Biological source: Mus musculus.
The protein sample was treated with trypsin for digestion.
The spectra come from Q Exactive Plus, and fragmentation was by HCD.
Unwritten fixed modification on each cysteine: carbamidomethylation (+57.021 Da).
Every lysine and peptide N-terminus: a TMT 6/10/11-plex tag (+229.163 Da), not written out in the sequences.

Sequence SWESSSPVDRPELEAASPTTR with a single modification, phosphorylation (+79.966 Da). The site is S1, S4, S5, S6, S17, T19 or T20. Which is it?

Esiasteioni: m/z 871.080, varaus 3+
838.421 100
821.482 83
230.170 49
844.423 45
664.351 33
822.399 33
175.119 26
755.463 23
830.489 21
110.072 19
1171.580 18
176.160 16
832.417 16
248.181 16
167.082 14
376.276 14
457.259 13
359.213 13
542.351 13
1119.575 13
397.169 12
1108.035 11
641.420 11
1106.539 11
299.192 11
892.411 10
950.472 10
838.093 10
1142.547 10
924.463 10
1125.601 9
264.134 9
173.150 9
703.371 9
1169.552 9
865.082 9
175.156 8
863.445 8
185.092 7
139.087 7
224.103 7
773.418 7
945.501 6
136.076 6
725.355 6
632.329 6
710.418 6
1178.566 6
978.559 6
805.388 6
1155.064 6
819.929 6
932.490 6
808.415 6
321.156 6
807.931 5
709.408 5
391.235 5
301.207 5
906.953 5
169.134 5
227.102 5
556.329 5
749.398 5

A modification at S1 accounts for b1+ at 397.169, y18++ at 950.472 and y20++ at 1108.035, whereas one at S4 does not. S1 accounts for b1+ at 397.169, y18++ at 950.472 and y20++ at 1108.035, which S5 cannot do. A modification at S1 accounts for b1+ at 397.169, y18++ at 950.472 and y20++ at 1108.035, whereas one at S6 does not. The site is S1: S[+79.9663]WESSSPVDRPELEAASPTTR.

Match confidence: high, 98%
Ions assigned: y1+ (175.119), intact tag (230.170), b1+ (397.169), y6+ (632.329), y12++ (664.351), y7+ (703.371), y15++ (819.929), y8+ (832.417), prec-H3PO4+++ (838.421), y16++ (863.445), prec-H2O+++ (865.082), y17++ (906.953), y9+ (945.501), y18++ (950.472), y20++ (1108.035), y11+ (1171.580)